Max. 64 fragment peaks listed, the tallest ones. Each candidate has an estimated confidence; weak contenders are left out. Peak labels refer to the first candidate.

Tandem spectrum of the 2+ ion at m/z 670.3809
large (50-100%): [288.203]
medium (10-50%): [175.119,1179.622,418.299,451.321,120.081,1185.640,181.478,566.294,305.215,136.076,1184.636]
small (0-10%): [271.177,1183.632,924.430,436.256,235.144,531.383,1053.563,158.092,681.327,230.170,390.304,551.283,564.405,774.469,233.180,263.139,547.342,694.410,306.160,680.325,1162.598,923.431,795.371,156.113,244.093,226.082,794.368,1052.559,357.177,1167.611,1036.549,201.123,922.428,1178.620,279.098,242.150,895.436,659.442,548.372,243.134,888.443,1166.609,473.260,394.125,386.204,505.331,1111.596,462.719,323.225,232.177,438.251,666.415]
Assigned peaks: 175.119: y1, 288.203: y2, 566.294: y4, 681.327: y5, 418.299: b1, 531.383: b2, 659.442: b3, 774.469: b4, 1052.559: b6, 158.092: y1-NH3, 271.177: y2-NH3, 386.204: y3-NH3, 390.304: a1, 242.150: internal LQ, 244.093: internal QD, 279.098: internal DY, 357.177: internal LQD, 394.125: internal DYD, 136.076: immonium Y, 305.215: tag ion
Proposed peptide: [TMTpro]-LLQDYDLR, probability 0.99
Modifications: a TMTpro tag on the N-terminus | Calculated mass: 1338.7468 Da | From protein: Calmodulin-regulated spectrin-associated protein 2 (Camsap2, Q8C1B1) | Location: 631-638 | Protein's organism: Mus musculus | Precursor neutral mass: 1338.747 Da | Order taken from the database: Y5-D6

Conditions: Species listed for the study: Homo sapiens and Mus musculus. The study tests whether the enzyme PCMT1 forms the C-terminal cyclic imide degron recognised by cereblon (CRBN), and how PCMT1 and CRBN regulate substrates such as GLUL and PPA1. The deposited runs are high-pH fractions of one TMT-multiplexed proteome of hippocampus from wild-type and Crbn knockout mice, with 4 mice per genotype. Recorded for this sample: run type: fraction series; material: hippocampus; tmt channels: wild type and Crbn knockout mice (4 each); fraction: 7. The digestion used trypsin. MS/MS on Orbitrap Eclipse, fragmentation by HCD.